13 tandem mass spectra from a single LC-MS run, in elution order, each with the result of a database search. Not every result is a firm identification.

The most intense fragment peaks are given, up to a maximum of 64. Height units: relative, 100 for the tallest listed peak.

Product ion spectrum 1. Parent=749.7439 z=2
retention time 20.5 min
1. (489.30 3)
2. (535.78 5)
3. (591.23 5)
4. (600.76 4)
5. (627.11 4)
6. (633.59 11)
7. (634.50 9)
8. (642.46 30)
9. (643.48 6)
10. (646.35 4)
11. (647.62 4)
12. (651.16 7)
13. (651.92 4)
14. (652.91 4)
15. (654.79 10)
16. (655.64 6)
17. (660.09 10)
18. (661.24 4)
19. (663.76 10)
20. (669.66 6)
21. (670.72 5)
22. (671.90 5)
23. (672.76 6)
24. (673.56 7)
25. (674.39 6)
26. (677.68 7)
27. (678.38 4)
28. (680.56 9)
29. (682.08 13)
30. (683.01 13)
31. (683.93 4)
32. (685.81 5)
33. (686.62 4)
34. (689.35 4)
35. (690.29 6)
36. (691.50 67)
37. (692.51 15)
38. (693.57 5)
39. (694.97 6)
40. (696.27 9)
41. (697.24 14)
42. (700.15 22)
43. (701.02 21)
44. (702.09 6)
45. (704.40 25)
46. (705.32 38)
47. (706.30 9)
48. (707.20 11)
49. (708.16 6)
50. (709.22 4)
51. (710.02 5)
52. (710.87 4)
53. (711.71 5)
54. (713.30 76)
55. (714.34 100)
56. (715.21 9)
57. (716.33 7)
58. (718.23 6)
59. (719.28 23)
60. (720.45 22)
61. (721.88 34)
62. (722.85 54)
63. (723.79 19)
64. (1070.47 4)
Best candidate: unidentified

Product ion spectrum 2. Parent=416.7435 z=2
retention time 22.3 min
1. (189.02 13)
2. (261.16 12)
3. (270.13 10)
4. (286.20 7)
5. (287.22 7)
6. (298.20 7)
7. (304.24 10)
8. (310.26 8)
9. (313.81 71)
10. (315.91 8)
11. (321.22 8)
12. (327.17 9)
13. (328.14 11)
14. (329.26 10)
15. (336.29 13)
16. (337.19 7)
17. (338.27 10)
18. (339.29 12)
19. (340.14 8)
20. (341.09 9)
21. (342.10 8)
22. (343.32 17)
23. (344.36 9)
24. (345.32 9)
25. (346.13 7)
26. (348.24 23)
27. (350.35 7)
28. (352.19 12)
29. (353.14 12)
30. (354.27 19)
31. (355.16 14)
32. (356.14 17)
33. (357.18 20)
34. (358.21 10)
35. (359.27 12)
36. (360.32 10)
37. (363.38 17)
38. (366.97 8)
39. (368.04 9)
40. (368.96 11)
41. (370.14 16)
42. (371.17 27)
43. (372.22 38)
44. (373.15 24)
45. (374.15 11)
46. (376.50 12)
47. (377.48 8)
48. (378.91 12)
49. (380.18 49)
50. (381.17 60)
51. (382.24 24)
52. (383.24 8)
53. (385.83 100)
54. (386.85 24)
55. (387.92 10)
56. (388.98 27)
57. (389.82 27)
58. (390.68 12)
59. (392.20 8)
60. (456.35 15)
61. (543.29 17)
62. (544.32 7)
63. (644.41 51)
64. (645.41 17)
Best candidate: TSTSPIVK
Match probability: 55%
Assigned peaks:
1. (189.02 13) = b2
2. (261.16 12) = unassigned
3. (270.13 10) = unassigned
4. (286.20 7) = unassigned
5. (287.22 7) = unassigned
6. (298.20 7) = unassigned
7. (304.24 10) = unassigned
8. (310.26 8) = unassigned
9. (313.81 71) = unassigned
10. (315.91 8) = unassigned
11. (321.22 8) = unassigned
12. (327.17 9) = unassigned
13. (328.14 11) = unassigned
14. (329.26 10) = unassigned
15. (336.29 13) = unassigned
16. (337.19 7) = unassigned
17. (338.27 10) = unassigned
18. (339.29 12) = unassigned
19. (340.14 8) = unassigned
20. (341.09 9) = unassigned
21. (342.10 8) = unassigned
22. (343.32 17) = unassigned
23. (344.36 9) = unassigned
24. (345.32 9) = unassigned
25. (346.13 7) = unassigned
26. (348.24 23) = unassigned
27. (350.35 7) = unassigned
28. (352.19 12) = unassigned
29. (353.14 12) = unassigned
30. (354.27 19) = unassigned
31. (355.16 14) = unassigned
32. (356.14 17) = unassigned
33. (357.18 20) = unassigned
34. (358.21 10) = unassigned
35. (359.27 12) = y3
36. (360.32 10) = unassigned
37. (363.38 17) = unassigned
38. (366.97 8) = unassigned
39. (368.04 9) = unassigned
40. (368.96 11) = unassigned
41. (370.14 16) = unassigned
42. (371.17 27) = unassigned
43. (372.22 38) = unassigned
44. (373.15 24) = unassigned
45. (374.15 11) = unassigned
46. (376.50 12) = unassigned
47. (377.48 8) = unassigned
48. (378.91 12) = unassigned
49. (380.18 49) = unassigned
50. (381.17 60) = unassigned
51. (382.24 24) = unassigned
52. (383.24 8) = unassigned
53. (385.83 100) = unassigned
54. (386.85 24) = unassigned
55. (387.92 10) = unassigned
56. (388.98 27) = unassigned
57. (389.82 27) = unassigned
58. (390.68 12) = unassigned
59. (392.20 8) = unassigned
60. (456.35 15) = y4
61. (543.29 17) = y5
62. (544.32 7) = y5 isotope
63. (644.41 51) = y6
64. (645.41 17) = y6 isotope

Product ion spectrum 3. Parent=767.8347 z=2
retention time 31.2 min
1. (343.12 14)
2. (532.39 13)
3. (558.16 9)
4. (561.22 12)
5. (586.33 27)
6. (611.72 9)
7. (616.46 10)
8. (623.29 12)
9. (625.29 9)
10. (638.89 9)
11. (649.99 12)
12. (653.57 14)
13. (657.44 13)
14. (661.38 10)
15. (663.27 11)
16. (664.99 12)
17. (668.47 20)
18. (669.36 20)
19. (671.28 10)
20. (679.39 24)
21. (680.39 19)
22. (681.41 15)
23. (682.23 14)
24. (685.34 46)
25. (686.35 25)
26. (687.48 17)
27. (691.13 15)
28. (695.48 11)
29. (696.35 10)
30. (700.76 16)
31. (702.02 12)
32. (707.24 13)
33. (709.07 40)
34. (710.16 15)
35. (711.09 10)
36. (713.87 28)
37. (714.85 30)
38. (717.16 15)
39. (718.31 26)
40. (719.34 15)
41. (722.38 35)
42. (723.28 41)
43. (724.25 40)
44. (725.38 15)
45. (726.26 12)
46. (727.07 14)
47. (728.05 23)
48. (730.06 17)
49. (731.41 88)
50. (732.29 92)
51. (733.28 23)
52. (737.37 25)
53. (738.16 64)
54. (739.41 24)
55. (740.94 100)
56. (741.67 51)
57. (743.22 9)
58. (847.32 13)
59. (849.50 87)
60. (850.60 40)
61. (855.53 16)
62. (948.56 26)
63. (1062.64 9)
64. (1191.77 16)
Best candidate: unknown

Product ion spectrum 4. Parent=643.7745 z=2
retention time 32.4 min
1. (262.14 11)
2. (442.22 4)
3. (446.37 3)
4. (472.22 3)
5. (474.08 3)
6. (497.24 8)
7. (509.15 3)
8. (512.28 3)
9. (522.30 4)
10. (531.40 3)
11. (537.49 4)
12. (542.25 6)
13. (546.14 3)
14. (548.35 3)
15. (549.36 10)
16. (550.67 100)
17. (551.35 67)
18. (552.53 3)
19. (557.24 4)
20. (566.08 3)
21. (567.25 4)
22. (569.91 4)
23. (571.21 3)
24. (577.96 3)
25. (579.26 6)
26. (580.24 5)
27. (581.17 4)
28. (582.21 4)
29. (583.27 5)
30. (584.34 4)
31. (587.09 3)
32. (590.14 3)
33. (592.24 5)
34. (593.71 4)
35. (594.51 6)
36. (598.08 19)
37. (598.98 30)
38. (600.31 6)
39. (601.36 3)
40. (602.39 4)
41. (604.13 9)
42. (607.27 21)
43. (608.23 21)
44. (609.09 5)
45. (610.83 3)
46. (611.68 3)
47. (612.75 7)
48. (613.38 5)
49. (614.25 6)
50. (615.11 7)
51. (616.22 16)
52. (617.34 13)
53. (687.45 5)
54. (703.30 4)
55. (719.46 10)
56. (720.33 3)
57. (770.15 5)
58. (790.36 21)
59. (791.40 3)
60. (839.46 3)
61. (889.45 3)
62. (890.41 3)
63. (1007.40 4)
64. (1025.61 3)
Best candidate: unassigned

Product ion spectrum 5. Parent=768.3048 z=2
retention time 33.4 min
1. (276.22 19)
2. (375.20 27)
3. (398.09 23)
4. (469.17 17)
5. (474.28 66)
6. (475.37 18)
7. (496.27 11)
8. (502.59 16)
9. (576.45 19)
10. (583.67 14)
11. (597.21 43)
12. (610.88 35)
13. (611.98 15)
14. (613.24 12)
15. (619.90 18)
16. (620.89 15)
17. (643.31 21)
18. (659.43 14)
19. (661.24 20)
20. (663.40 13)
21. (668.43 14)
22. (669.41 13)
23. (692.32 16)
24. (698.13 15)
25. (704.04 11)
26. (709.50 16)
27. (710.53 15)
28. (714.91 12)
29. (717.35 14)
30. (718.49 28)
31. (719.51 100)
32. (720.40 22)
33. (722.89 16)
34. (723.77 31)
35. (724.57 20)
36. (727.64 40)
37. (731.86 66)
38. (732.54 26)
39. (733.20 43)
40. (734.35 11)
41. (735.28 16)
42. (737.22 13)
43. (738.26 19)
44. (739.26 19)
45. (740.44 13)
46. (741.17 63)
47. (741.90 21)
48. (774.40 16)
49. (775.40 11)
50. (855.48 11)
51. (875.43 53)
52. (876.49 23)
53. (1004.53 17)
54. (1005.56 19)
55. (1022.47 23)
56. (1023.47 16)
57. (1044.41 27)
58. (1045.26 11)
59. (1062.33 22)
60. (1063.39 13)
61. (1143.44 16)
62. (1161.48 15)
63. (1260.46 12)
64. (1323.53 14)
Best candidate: [-17.0265]-QADSEM[+15.9949]TGY[+79.9663]VVTR
Match probability: 99%
Elemental formula: C60H95N16O27PS; Calculated mass: 1534.6011 Da; Cleavages seen: 9 of 12
Assigned peaks:
1. (276.22 19) = y2
2. (375.20 27) = y3
3. (398.09 23) = unassigned
4. (469.17 17) = unassigned
5. (474.28 66) = y4
6. (475.37 18) = y4 isotope
7. (496.27 11) = b5-H2O
8. (502.59 16) = unassigned
9. (576.45 19) = y9++
10. (583.67 14) = unassigned
11. (597.21 43) = unassigned
12. (610.88 35) = y10-H2O++
13. (611.98 15) = unassigned
14. (613.24 12) = unassigned
15. (619.90 18) = y10++
16. (620.89 15) = unassigned
17. (643.31 21) = b6-H2O
18. (659.43 14) = unassigned
19. (661.24 20) = b6
20. (663.40 13) = unassigned
21. (668.43 14) = unassigned
22. (669.41 13) = unassigned
23. (692.32 16) = unassigned
24. (698.13 15) = unassigned
25. (704.04 11) = unassigned
26. (709.50 16) = unassigned
27. (710.53 15) = unassigned
28. (714.91 12) = unassigned
29. (717.35 14) = y5
30. (718.49 28) = unassigned
31. (719.51 100) = unassigned
32. (720.40 22) = unassigned
33. (722.89 16) = unassigned
34. (723.77 31) = unassigned
35. (724.57 20) = unassigned
36. (727.64 40) = unassigned
37. (731.86 66) = unassigned
38. (732.54 26) = unassigned
39. (733.20 43) = unassigned
40. (734.35 11) = unassigned
41. (735.28 16) = unassigned
42. (737.22 13) = unassigned
43. (738.26 19) = unassigned
44. (739.26 19) = unassigned
45. (740.44 13) = unassigned
46. (741.17 63) = unassigned
47. (741.90 21) = unassigned
48. (774.40 16) = y6
49. (775.40 11) = unassigned
50. (855.48 11) = unassigned
51. (875.43 53) = y7
52. (876.49 23) = y7 isotope
53. (1004.53 17) = unassigned
54. (1005.56 19) = unassigned
55. (1022.47 23) = y8
56. (1023.47 16) = y8 isotope
57. (1044.41 27) = b9-H2O
58. (1045.26 11) = b9-H2O isotope
59. (1062.33 22) = b9
60. (1063.39 13) = b9 isotope
61. (1143.44 16) = b10-H2O
62. (1161.48 15) = b10
63. (1260.46 12) = b11
64. (1323.53 14) = unassigned

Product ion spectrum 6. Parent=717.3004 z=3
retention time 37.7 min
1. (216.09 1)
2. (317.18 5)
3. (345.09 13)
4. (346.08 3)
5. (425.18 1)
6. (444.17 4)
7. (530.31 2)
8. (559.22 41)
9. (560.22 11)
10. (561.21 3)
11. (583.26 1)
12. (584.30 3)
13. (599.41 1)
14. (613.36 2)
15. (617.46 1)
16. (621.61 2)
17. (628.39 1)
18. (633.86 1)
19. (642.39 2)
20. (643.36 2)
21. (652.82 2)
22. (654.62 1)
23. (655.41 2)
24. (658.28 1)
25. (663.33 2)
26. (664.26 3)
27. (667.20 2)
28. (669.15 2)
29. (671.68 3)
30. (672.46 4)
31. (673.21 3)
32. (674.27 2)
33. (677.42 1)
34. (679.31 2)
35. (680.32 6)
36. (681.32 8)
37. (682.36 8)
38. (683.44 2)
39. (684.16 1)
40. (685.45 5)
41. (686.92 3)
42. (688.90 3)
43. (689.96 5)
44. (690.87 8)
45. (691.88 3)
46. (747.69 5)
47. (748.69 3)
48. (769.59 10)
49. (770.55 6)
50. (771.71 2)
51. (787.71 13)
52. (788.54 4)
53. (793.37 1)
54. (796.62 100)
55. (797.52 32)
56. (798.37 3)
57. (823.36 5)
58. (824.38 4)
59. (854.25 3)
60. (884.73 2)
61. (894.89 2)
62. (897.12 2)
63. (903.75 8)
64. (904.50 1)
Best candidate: TY[+79.9663]VDPHTY[+79.9663]EDPNQAVLK
Match probability: 90%
Close rivals: T[+79.9663]YVDPHTY[+79.9663]EDPNQAVLK, 10%
Same sequence; the site is what is uncertain.
Elemental formula: C89H134N22O36P2; Calculated mass: 2148.8806 Da; Cleavages seen: 6 of 16
Assigned peaks for the first candidate:
1. (216.09 1) = unassigned
2. (317.18 5) = a2
3. (345.09 13) = b2
4. (346.08 3) = unassigned
5. (425.18 1) = unassigned
6. (444.17 4) = b3
7. (530.31 2) = unassigned
8. (559.22 41) = b4
9. (560.22 11) = b4 isotope
10. (561.21 3) = unassigned
11. (583.26 1) = unassigned
12. (584.30 3) = unassigned
13. (599.41 1) = unassigned
14. (613.36 2) = unassigned
15. (617.46 1) = unassigned
16. (621.61 2) = unassigned
17. (628.39 1) = unassigned
18. (633.86 1) = unassigned
19. (642.39 2) = unassigned
20. (643.36 2) = unassigned
21. (652.82 2) = unassigned
22. (654.62 1) = unassigned
23. (655.41 2) = unassigned
24. (658.28 1) = unassigned
25. (663.33 2) = unassigned
26. (664.26 3) = unassigned
27. (667.20 2) = unassigned
28. (669.15 2) = unassigned
29. (671.68 3) = unassigned
30. (672.46 4) = y6
31. (673.21 3) = unassigned
32. (674.27 2) = unassigned
33. (677.42 1) = unassigned
34. (679.31 2) = y11++
35. (680.32 6) = unassigned
36. (681.32 8) = unassigned
37. (682.36 8) = unassigned
38. (683.44 2) = unassigned
39. (684.16 1) = unassigned
40. (685.45 5) = unassigned
41. (686.92 3) = unassigned
42. (688.90 3) = unassigned
43. (689.96 5) = unassigned
44. (690.87 8) = unassigned
45. (691.88 3) = unassigned
46. (747.69 5) = unassigned
47. (748.69 3) = unassigned
48. (769.59 10) = y7
49. (770.55 6) = y7 isotope
50. (771.71 2) = unassigned
51. (787.71 13) = b12-H2O++ or y13-H2O++
52. (788.54 4) = unassigned
53. (793.37 1) = unassigned
54. (796.62 100) = y13++
55. (797.52 32) = unassigned
56. (798.37 3) = unassigned
57. (823.36 5) = unassigned
58. (824.38 4) = unassigned
59. (854.25 3) = unassigned
60. (884.73 2) = unassigned
61. (894.89 2) = unassigned
62. (897.12 2) = unassigned
63. (903.75 8) = y15++
64. (904.50 1) = unassigned

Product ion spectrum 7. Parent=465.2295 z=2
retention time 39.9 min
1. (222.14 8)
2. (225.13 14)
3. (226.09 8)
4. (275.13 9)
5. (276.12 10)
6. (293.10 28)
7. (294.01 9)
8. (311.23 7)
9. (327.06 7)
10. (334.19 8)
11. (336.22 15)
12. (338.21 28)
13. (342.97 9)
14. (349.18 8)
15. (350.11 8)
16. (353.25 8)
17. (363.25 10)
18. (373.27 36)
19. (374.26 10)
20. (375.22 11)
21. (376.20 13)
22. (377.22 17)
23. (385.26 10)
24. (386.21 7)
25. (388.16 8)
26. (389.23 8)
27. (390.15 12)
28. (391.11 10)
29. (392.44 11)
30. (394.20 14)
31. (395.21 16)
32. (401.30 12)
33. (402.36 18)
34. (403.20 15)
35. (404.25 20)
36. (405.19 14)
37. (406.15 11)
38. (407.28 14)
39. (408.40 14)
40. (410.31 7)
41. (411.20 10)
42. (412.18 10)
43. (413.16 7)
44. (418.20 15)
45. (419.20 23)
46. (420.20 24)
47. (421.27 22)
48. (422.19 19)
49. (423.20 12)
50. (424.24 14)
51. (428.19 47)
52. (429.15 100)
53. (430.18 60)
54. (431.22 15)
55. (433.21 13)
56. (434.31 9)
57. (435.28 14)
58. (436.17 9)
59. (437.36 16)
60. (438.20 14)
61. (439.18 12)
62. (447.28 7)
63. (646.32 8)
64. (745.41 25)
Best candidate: no confident match

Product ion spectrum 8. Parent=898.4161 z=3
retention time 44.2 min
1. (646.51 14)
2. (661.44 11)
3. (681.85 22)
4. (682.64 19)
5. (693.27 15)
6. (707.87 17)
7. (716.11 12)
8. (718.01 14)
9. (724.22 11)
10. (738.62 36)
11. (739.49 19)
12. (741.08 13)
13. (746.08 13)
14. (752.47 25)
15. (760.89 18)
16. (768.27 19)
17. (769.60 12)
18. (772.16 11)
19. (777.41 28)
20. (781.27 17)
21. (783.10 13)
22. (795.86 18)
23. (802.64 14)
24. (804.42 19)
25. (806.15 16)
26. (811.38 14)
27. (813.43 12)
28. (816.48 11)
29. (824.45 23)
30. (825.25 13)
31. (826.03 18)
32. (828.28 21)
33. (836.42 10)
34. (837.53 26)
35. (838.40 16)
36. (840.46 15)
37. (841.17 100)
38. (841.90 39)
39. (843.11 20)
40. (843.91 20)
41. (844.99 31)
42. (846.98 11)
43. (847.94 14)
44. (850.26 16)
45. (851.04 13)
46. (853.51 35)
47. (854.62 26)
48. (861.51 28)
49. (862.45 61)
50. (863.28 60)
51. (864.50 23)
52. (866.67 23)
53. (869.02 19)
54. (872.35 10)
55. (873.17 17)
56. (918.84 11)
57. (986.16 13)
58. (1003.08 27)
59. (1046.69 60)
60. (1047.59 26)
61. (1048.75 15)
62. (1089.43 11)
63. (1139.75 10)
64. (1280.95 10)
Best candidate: none found

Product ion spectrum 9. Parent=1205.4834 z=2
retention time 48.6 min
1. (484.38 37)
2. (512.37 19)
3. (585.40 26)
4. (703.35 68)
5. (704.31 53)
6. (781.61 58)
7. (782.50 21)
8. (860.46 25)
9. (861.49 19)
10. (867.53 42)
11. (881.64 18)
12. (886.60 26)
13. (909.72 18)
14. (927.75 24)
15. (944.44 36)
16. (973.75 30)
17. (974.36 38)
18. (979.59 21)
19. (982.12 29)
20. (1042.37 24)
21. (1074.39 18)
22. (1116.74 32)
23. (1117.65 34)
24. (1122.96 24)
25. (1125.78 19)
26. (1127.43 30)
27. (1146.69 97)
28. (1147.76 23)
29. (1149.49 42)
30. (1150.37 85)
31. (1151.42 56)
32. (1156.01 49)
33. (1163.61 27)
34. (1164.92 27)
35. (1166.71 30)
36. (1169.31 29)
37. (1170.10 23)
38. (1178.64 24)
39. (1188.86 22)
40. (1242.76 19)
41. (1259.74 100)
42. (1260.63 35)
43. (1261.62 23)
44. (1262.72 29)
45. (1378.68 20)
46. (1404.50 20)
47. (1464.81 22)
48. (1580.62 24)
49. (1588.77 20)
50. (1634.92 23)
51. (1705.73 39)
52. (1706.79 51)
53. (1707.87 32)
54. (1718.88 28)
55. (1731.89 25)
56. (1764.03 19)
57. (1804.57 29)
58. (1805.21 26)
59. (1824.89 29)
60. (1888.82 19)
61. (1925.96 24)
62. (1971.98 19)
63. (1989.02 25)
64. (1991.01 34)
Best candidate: no peptide assigned

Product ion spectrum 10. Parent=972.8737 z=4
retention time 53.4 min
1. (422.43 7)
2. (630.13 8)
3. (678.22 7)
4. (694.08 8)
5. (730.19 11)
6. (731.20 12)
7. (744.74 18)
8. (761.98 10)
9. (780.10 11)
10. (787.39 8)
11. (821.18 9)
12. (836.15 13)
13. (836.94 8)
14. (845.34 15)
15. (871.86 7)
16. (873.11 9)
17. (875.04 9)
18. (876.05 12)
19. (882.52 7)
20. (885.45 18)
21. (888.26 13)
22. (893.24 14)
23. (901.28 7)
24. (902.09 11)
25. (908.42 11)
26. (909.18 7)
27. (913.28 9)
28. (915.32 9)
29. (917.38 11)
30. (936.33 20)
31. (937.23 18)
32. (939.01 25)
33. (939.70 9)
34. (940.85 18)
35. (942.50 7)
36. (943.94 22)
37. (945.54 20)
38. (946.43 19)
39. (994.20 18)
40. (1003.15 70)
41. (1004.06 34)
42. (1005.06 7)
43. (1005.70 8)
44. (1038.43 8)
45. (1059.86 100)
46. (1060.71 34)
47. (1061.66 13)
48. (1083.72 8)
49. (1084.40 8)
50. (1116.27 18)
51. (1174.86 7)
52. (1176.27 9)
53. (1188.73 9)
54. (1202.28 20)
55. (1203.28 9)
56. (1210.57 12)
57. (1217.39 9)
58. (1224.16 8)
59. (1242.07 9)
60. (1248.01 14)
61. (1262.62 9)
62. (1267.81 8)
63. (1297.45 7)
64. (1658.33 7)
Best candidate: unknown

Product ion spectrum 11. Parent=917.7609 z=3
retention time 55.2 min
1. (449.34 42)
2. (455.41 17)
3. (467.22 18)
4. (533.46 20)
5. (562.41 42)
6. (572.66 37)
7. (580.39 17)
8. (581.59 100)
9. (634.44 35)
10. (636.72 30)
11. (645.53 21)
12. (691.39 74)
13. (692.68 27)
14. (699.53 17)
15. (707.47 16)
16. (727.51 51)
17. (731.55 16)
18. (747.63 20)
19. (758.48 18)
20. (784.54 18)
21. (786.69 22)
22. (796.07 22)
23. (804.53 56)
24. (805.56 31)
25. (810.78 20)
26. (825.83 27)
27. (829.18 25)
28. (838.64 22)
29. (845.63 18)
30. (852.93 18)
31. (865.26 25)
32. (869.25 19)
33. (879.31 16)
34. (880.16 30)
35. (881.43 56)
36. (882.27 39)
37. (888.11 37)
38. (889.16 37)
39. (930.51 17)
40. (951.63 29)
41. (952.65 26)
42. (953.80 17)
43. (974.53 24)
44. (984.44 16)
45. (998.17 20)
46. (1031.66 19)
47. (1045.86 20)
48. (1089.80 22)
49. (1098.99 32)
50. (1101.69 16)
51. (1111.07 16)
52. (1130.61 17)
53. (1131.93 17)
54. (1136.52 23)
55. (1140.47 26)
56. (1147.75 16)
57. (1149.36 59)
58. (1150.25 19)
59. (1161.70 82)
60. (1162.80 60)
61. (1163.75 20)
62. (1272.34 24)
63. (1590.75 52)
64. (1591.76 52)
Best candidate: LDLITSDM[+15.9949]ADY[+79.9663]QQPLM[+15.9949]IGTGTVTR
Match probability: 85%
Elemental formula: C113H188N29O44PS2; Calculated mass: 2750.2544 Da; Cleavages seen: 9 of 23; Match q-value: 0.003
Assigned peaks:
1. (449.34 42) = unassigned
2. (455.41 17) = b4
3. (467.22 18) = unassigned
4. (533.46 20) = y5
5. (562.41 42) = unassigned
6. (572.66 37) = unassigned
7. (580.39 17) = unassigned
8. (581.59 100) = y11++
9. (634.44 35) = y6
10. (636.72 30) = unassigned
11. (645.53 21) = y12++
12. (691.39 74) = y7
13. (692.68 27) = unassigned
14. (699.53 17) = unassigned
15. (707.47 16) = unassigned
16. (727.51 51) = unassigned
17. (731.55 16) = unassigned
18. (747.63 20) = unassigned
19. (758.48 18) = b7
20. (784.54 18) = unassigned
21. (786.69 22) = unassigned
22. (796.07 22) = b13++
23. (804.53 56) = y8
24. (805.56 31) = y8 isotope
25. (810.78 20) = unassigned
26. (825.83 27) = unassigned
27. (829.18 25) = unassigned
28. (838.64 22) = unassigned
29. (845.63 18) = unassigned
30. (852.93 18) = unassigned
31. (865.26 25) = unassigned
32. (869.25 19) = unassigned
33. (879.31 16) = unassigned
34. (880.16 30) = unassigned
35. (881.43 56) = unassigned
36. (882.27 39) = unassigned
37. (888.11 37) = unassigned
38. (889.16 37) = unassigned
39. (930.51 17) = unassigned
40. (951.63 29) = y9
41. (952.65 26) = unassigned
42. (953.80 17) = unassigned
43. (974.53 24) = b16++
44. (984.44 16) = unassigned
45. (998.17 20) = unassigned
46. (1031.66 19) = unassigned
47. (1045.86 20) = unassigned
48. (1089.80 22) = unassigned
49. (1098.99 32) = unassigned
50. (1101.69 16) = unassigned
51. (1111.07 16) = unassigned
52. (1130.61 17) = unassigned
53. (1131.93 17) = unassigned
54. (1136.52 23) = unassigned
55. (1140.47 26) = unassigned
56. (1147.75 16) = unassigned
57. (1149.36 59) = y20++
58. (1150.25 19) = unassigned
59. (1161.70 82) = y11
60. (1162.80 60) = y11 isotope
61. (1163.75 20) = unassigned
62. (1272.34 24) = unassigned
63. (1590.75 52) = b13
64. (1591.76 52) = b13 isotope

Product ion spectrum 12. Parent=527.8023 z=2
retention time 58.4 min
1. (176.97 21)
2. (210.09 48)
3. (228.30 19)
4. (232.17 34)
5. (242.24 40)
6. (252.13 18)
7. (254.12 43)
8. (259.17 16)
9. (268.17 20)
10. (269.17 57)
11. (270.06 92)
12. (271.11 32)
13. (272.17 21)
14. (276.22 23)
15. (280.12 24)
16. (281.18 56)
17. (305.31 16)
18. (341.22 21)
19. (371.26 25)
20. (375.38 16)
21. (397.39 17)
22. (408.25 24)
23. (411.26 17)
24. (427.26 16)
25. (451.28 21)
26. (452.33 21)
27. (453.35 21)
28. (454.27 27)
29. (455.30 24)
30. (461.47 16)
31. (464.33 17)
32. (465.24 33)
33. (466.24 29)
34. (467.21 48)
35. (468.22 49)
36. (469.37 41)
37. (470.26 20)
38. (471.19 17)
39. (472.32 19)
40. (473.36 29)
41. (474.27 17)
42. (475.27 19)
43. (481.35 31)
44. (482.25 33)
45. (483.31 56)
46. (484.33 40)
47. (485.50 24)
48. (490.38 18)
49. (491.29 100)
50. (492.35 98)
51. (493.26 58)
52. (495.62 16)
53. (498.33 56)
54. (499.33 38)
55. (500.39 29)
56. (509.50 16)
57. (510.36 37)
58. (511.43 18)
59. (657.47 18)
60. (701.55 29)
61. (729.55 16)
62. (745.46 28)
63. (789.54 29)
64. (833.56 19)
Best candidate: no confident match

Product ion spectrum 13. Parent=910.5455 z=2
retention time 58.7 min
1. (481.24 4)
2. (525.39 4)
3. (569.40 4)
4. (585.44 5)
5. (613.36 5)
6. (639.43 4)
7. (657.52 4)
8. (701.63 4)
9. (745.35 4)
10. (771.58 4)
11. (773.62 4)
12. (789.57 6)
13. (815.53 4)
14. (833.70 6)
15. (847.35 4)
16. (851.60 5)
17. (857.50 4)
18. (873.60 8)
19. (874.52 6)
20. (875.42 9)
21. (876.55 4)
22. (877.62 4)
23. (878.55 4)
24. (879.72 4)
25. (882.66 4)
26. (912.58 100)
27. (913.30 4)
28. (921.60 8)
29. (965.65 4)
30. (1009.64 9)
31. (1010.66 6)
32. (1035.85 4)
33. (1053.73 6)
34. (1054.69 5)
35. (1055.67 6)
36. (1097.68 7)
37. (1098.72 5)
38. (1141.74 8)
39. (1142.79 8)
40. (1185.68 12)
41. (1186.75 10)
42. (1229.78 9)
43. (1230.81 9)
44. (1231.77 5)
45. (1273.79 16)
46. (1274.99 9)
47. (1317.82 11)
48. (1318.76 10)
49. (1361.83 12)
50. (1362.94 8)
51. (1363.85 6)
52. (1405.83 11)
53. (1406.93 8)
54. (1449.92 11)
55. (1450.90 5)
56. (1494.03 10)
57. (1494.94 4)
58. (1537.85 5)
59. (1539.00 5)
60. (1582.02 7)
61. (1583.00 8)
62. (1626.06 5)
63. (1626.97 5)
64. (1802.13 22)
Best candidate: no peptide assigned

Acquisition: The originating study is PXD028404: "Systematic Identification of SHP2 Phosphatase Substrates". organism=Homo sapiens. Recorded for this sample: strain: HEK293 SHP2 knockout; material: cells; genotype: wild-type SHP2; treatment: EGF; extract: global, PT66 phosphotyrosine antibody and PolyMAC enrichment. Protease for the digest: trypsin. Measured on LTQ Orbitrap Velos (CID). Low-resolution MS/MS; allow 0.5 m/z on fragment masses.